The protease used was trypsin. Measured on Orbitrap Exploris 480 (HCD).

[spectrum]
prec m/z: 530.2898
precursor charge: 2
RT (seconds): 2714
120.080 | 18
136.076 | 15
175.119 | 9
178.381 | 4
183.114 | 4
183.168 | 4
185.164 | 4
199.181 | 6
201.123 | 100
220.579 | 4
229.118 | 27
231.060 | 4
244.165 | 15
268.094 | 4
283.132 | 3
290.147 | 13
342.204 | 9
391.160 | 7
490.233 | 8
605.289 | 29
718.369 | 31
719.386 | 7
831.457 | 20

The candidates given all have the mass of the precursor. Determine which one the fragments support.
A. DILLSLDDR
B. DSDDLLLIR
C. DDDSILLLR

Pick A, DILLSLDDR. The matched b and y ions number 7 for A, 1 for B and 2 for C.

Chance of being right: 98%
Peak annotations: y1 175.119; a2 201.123; b2 229.118; internal DD 231.060; y2 290.147; b3 342.204; y5 605.289; y6 718.369; y7 831.457